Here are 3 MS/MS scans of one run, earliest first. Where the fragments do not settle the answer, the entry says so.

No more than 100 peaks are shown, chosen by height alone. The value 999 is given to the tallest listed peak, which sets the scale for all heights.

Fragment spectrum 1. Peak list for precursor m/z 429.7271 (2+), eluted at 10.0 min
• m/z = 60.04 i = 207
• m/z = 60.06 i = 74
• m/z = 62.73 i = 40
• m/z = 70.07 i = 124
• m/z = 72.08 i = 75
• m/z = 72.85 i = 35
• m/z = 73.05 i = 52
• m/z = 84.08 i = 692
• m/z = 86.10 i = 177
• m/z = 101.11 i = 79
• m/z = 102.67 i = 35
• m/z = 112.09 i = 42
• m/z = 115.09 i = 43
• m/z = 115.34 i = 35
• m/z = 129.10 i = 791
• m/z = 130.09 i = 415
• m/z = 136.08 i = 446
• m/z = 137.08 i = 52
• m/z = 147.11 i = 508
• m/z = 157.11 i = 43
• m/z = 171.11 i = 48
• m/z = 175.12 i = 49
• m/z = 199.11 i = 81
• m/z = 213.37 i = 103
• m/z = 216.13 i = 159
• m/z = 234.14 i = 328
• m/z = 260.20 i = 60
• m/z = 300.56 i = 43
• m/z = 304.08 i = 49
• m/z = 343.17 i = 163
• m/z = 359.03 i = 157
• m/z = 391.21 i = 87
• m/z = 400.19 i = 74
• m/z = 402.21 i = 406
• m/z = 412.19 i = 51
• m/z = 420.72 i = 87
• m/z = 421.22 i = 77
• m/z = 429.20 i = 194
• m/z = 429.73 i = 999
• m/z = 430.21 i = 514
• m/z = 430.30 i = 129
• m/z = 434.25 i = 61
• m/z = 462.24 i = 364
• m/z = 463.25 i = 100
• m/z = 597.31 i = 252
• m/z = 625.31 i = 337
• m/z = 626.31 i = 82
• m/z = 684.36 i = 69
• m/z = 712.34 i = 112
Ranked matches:
* RAYAYSK (0.65)
Measured neutral mass: 857.440 Da
Interpreted peaks: 60.04 [imm. S], 84.08 [imm. K-NH3], 101.11 [imm. K], 112.09 [imm. R-NH3], 129.10 [y(1)-H2O], 130.09 [y(1)-NH3], 136.08 [imm. Y], 137.08 [imm. Y isotope], 147.11 [y(1)], 216.13 [y(2)-H2O], 234.14 [y(2)], 391.21 [b(3)], 420.72 [parent-H2O++], 429.73 [parent++], 434.25 [a(4)], 462.24 [b(4)], 463.25 [b(4) isotope], 597.31 [a(5)], 625.31 [b(5)], 626.31 [b(5) isotope], 712.34 [b(6)]

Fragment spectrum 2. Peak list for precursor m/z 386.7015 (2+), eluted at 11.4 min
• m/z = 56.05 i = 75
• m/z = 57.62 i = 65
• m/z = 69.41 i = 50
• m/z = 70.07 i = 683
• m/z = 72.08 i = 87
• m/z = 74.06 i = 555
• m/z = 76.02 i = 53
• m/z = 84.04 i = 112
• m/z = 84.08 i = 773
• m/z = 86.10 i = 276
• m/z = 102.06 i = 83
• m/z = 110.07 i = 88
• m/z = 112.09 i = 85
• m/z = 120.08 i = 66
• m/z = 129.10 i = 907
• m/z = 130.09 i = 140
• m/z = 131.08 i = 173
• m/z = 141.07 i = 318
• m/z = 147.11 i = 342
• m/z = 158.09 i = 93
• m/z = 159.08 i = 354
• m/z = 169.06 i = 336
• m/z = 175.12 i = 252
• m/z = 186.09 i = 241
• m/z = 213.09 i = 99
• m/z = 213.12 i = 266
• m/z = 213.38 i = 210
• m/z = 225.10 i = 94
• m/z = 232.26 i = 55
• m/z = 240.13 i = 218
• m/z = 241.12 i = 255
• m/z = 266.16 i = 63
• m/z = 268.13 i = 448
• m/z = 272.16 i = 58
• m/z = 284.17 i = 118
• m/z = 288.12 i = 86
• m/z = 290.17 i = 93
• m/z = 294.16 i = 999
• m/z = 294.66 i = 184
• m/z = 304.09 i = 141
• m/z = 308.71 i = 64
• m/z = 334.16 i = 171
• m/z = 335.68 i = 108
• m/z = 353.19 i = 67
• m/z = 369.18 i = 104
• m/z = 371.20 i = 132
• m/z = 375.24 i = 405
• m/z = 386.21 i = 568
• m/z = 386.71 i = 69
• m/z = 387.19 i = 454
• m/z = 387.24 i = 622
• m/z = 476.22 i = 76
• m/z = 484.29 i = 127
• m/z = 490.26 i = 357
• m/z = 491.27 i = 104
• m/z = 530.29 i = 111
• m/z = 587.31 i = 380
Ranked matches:
* ANPDVTR (0.55)
Measured neutral mass: 771.388 Da
Interpreted peaks: 70.07 [imm. P], 72.08 [imm. V], 74.06 [imm. T], 112.09 [imm. R-NH3], 158.09 [a(2)], 169.06 [b(2)-NH3], 175.12 [y(1)], 186.09 [b(2)], 294.16 [y(5)++], 294.66 [y(5)++ isotope], 375.24 [y(3)], 490.26 [y(4)], 491.27 [y(4) isotope], 587.31 [y(5)]

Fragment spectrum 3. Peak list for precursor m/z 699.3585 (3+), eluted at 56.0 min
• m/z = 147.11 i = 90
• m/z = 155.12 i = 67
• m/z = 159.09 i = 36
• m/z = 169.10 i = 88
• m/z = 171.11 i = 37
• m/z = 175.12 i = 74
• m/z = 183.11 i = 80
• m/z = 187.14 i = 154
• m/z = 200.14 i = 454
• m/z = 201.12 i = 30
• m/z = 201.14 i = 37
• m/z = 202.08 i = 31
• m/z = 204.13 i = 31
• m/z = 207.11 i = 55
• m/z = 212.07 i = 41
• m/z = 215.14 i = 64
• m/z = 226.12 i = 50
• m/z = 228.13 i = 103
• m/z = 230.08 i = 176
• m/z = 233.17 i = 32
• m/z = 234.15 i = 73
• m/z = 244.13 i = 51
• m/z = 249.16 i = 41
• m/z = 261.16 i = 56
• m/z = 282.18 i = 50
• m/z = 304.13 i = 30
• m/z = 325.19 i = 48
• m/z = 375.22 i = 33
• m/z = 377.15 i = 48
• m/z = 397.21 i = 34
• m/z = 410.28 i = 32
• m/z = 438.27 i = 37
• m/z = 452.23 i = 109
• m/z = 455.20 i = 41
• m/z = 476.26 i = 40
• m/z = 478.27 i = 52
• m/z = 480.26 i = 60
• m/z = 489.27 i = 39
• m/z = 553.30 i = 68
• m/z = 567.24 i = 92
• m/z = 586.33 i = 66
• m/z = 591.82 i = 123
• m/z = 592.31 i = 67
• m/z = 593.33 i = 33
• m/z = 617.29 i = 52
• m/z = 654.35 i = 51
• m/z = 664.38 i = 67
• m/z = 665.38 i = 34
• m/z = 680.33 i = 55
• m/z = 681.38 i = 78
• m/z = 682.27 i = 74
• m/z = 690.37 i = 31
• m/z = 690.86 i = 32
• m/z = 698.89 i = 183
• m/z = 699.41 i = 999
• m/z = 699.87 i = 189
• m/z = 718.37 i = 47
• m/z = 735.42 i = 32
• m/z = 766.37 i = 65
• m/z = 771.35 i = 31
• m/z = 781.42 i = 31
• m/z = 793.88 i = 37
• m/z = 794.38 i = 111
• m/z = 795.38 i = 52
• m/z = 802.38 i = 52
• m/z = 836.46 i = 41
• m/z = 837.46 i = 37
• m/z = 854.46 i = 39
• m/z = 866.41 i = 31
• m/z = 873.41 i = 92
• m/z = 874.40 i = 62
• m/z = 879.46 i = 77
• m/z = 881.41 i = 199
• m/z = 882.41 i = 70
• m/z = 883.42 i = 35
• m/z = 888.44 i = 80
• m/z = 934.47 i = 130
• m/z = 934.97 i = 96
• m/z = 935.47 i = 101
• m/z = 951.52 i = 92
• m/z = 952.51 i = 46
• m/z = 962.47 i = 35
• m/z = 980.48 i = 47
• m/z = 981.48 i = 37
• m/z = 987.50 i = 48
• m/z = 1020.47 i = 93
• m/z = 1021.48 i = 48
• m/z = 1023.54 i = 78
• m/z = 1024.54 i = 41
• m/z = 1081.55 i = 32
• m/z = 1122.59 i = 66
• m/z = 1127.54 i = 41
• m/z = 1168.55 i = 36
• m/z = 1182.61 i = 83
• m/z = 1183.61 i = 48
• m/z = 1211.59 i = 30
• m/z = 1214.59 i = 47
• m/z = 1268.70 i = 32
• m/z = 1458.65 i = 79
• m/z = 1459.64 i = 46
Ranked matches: unassigned
Measured neutral mass: 2095.054 Da

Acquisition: This sample is of Maribacter sp. MAR_2009_72 origin. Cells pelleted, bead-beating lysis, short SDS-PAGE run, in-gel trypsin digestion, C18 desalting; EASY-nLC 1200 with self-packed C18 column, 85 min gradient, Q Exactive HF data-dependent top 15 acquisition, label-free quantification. Sample conditions: strain: MAR_2009_72 (DSM 29384); material: cells; medium: HaHa_100V with 0.3 g/L casamino acids; treatment: galactose; dose: 2 g/L; time: harvest at OD600 0.25. The protein sample was treated with trypsin for digestion. Spectra were acquired by HCD fragmentation; the instrument was Q Exactive HF.